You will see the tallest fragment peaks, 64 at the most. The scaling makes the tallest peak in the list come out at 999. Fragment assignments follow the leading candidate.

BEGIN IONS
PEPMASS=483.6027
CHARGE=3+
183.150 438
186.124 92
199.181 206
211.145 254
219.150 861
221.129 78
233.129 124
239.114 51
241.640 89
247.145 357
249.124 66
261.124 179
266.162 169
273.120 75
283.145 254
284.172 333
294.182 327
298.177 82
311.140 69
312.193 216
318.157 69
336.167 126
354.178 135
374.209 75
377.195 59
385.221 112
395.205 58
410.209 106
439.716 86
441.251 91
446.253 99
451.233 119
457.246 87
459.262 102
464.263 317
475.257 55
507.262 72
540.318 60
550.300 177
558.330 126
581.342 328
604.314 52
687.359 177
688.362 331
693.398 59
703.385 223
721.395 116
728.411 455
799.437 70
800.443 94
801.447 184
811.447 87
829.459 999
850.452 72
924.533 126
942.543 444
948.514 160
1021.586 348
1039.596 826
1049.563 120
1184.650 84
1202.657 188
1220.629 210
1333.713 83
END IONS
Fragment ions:
* 284.172 = y2 +HK
* 385.221 = y3 +T
* 241.640 = y4(2+) +P
* 581.342 = y5 +V
* 728.411 = y6 +F
* 829.459 = y7 +T
* 942.543 = y8 +L
* 1039.596 = y9 +P
* 1202.657 = y10 +Y
* 247.145 = b2 +VF
* 410.209 = b3 +Y
* 507.262 = b4 +P
* 721.395 = b6 +LT
* 266.162 = y2-H2O
* 464.263 = y4-H2O
* 233.129 = y4-NH3(2+)
* 811.447 = y7-H2O
* 924.533 = y8-H2O
* 1021.586 = y9-H2O
* 1184.650 = y10-H2O
* 703.385 = b6-H2O
* 850.452 = b7-H2O
* 219.150 = a2
* 693.398 = a6
* 183.150 = internal PL-CO
* 211.145 = internal PL
* 221.129 = internal TF-CO
* 239.114 = internal TH
* 249.124 = internal TF
* 261.124 = internal YP
* 283.145 = internal FY-CO
* 294.182 = internal PLT-H2O
* 298.177 = internal VPT
* 311.140 = internal FY
* 312.193 = internal PLT
* 318.157 = internal PTH-H2O
* 336.167 = internal PTH
* 374.209 = internal YPL
* 459.262 = internal PLTF
* 475.257 = internal YPLT
* 558.330 = internal PLTFV
Suggested sequence: VFYPLTFVPTHK (confidence 0.99)
PTMs: none | Molecular formula: C73H105N15O16 | Precursor mass error: -0.1 ppm | Matched intensity: 77% | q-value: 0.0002 | Protein: Midasin (MDN1, Q12019) | Position in protein: 282-293 | Taxon: Saccharomyces cerevisiae | Precursor neutral mass: 1447.786 Da | Residues the ladder does not order: V1-F2, H11-K12

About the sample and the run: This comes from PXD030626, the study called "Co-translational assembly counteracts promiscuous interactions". The sample was prepared from Saccharomyces cerevisiae. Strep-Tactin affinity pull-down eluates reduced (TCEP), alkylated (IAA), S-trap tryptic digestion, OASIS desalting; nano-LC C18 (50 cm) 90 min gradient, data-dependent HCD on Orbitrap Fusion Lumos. Sample details: material: affinity pull-down eluate. Proteins were proteolysed with trypsin. MS used: Orbitrap Fusion Lumos. The peak lists were processed by MaxQuant, which moves fragments of known charge to their 1+ m/z.